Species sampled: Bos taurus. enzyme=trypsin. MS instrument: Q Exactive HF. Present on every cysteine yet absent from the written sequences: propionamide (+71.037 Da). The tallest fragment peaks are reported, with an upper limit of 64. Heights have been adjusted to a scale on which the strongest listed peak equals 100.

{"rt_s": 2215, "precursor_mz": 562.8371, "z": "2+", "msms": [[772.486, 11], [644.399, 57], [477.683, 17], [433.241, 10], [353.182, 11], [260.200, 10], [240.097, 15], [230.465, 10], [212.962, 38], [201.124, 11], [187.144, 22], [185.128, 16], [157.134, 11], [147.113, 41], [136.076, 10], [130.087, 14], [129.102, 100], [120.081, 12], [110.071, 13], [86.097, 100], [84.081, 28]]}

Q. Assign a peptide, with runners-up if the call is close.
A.
1) [Gln->pyro-Glu]-QQIKPSVTIK	99%

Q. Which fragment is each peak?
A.
84.081	immonium K-NH3
86.097	immonium L/I
129.102	y1-H2O
130.087	y1-NH3
147.113	y1
201.124	internal VT
240.097	b2
260.200	y2
353.182	b3
433.241	b8²⁺
644.399	y6
772.486	y7

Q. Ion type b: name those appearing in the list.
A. b2, b3 and b8.

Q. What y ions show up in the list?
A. y1, y2, y6 and y7.

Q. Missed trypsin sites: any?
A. Missed cleavages: none.

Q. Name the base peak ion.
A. Ion: immonium L/I. m/z: 86.097. Corresponds to the immonium ion of leucine or isoleucine.